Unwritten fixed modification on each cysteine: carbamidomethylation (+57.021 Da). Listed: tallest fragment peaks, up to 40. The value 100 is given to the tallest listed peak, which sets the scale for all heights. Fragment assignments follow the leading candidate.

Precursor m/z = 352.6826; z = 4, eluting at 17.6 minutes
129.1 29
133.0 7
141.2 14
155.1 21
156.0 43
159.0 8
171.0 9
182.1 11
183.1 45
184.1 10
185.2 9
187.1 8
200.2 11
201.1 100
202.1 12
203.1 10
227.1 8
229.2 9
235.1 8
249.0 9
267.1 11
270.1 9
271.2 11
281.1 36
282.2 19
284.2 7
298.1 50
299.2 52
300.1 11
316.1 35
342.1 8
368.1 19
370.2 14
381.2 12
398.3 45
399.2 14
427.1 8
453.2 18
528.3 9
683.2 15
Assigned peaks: 156.0: y1 +H, 316.1: y2 +C, 159.0: y2++, 453.2: y3 +H, 227.1: y3++, 683.2: y5 +TE, 342.1: y5++, 200.2: b2 +KA, 299.2: b3 +V, 398.3: b4 +V, 298.1: y2-H2O, 182.1: b2-H2O, 183.1: b2-NH3, 281.1: b3-H2O, 381.2: b4-NH3, 271.2: a3, 370.2: a4, 399.2: b4 isotope
Candidate peptides:
  KAVVVDITEHCH (confidence 0.99)
Modified residues: only the fixed ones; Formula: C60H98N18O19S; Monoisotopic mass: 1406.6976 Da; Precursor mass error: +2.6 ppm; Matched intensity: 56%; Bond coverage: 7 of 11; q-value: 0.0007; Order taken from the database: K1-A2, V5-I7, T8-E9

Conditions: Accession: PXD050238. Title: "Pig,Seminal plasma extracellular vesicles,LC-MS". Source species: Sus scrofa domesticus. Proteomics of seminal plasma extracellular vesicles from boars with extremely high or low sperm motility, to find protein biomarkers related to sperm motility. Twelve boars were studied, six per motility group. Conditions of this sample: strain: Yorkshire; material: seminal plasma extracellular vesicles; extract: ultracentrifugation-isolated vesicles, urea lysis, FASP trypsin digest. The enzyme used for digestion was trypsin. Acquisition: HCD on Orbitrap Fusion. Expect fragment mass errors of up to 0.5 m/z.